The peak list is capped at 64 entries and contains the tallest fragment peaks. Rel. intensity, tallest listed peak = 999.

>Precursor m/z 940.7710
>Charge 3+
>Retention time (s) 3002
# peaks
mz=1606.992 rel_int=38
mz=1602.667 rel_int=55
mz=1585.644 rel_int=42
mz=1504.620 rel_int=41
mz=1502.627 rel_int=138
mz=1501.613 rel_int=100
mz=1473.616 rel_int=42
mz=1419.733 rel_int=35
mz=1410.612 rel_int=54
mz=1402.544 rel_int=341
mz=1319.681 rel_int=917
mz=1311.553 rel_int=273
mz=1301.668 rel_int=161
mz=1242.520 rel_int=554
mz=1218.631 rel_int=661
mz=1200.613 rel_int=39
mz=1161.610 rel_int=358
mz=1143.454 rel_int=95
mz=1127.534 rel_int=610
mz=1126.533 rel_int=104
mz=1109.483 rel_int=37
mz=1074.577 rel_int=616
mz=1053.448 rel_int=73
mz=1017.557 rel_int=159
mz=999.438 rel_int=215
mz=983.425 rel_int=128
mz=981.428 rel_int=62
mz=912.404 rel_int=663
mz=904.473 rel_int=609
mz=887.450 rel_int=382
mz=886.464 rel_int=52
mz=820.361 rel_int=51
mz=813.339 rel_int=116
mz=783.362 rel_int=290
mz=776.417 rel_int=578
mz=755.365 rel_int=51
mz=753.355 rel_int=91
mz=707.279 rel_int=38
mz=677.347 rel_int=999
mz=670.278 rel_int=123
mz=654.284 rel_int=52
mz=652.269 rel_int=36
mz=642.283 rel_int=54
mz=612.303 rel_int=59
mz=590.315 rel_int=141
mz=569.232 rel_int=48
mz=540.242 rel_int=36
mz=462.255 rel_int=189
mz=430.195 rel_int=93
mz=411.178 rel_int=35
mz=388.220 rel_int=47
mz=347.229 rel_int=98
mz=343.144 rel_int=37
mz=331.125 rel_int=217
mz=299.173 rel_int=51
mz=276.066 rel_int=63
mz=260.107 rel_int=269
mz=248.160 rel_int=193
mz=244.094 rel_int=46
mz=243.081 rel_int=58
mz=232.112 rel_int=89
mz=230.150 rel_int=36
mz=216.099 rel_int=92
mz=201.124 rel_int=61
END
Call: VC[Carbamidomethyl]WSHLESQDC[Carbamidomethyl]VTGSGIQVSQDVTK
Confidence in the match: almost certain, 99%
Competing matches: none found
Modified residues: carbamidomethylation on C2 and carbamidomethylation on C11 | Formula: C117H186N34O43S2 | Calculated monoisotopic mass: 2819.2854 Da | Precursor error: +2.0 ppm | Intensity explained: 83% | Backbone bonds with an ion: 19 of 24 | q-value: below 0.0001 | Source protein: Putative chaperone binding protein (A0A3Q0KC80) | Position in protein: 86-110 | Organism: Schistosoma mansoni | Neutral mass: 2819.291 Da | Order taken from the database: V1-C2, W3-H5, Q9-D10, T24-K25
Peaks accounted for: 201.124 int VT | 216.099 int SQ | 230.150 y2-H2O | 232.112 a2 | 244.094 int QD | 248.160 y2 | 260.107 b2 | 276.066 int DC[Carbamidomethyl] | 299.173 int GIQ | 331.125 int SQD | 347.229 y3 | 411.178 int WSH | 430.195 int VSQD | 462.255 y4 | 590.315 y5 | 642.283 a5 | 652.269 b5-H2O | 670.278 b5 | 677.347 y6 | 755.365 a6 | 776.417 y7 | 783.362 b6 | 886.464 y8-H2O | 887.450 y8-NH3 | 904.473 y8 | 912.404 b7 | 981.428 b8-H2O | 999.438 b8 | 1017.557 y9 | 1074.577 y10 | 1109.483 b9-H2O | 1161.610 y11 | 1200.613 y12-H2O | 1218.631 y12 | 1242.520 b10 | 1301.668 y13-H2O | 1319.681 y13 | 1402.544 b11 | 1473.616 a12 | 1501.613 b12 | 1502.627 b12 M+1 | 1585.644 b13-NH3 | 1602.667 b13

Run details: Sampled organism(s): Schistosoma mansoni. The sample: material: esophageal fragment; time: adult, 45 days after mouse infection. Digestion protease: trypsin.